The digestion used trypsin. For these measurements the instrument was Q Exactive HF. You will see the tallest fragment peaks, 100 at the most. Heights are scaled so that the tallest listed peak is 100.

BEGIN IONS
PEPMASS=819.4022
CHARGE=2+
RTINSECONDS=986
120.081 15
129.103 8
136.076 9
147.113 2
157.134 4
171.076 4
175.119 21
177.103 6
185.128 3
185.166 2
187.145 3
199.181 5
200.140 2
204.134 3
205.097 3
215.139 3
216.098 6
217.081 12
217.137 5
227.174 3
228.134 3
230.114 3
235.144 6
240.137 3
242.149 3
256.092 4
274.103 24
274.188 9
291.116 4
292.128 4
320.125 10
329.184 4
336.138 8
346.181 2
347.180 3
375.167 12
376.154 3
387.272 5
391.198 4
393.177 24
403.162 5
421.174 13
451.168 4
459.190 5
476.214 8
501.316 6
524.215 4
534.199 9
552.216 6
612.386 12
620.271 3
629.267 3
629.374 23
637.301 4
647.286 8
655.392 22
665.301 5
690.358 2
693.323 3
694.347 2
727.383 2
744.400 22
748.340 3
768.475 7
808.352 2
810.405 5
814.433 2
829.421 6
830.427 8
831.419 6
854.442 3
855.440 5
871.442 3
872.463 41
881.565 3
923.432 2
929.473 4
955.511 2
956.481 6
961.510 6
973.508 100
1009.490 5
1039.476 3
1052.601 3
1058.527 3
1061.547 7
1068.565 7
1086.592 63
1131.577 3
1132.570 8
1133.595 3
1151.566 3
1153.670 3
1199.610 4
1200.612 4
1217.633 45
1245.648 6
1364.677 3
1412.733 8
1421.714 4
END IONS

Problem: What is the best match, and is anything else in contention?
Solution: TDGFMLTQDQNLVR (confident, 99%)

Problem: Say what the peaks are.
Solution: y_1 +R (175.119), y_2 +V (274.188), y_3 +L (387.272), y_4 +N (501.316), y_5 +Q (629.374), y_6 +D (744.400), y_7 +Q (872.463), y_8 +T (973.508), y_9 +L (1086.592), y_10 +M (1217.633), y_12 +GF (1421.714), b_2 +TD (217.081), b_3 +G (274.103), b_4 +F (421.174), b_5 +M (552.216), b_6 +L (665.301), y_6-NH3 (727.383), y_7-H2O (854.442), y_7-NH3 (855.440), y_8-H2O (955.511), y_8-NH3 (956.481), y_9-H2O (1068.565), y_10-H2O (1199.610), y_10-NH3 (1200.612), b_3-H2O (256.092), b_4-H2O (403.162), b_5-H2O (534.199), b_6-H2O (647.286), b_7-H2O (748.340), a_4 (393.177), a_5 (524.215), a_6 (637.301), parent-H2O++ (810.405), GF-CO internal (177.103), LT-CO internal (187.145), NL-CO internal (200.140), GF internal (205.097), LT internal (215.139), NL internal (228.134), TQ internal (230.114), DGF internal (320.125), GFM internal (336.138), MLT internal (346.181), DGFM internal (451.168), immonium F (120.081)

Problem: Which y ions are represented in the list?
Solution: y1, y2, y3, y4, y5, y6, y7, y8, y9, y10 and y12.

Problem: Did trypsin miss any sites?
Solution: None.

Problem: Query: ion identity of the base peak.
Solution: m/z 973.508: y_8, the last 8 residues (TQDQNLVR), charge 1+.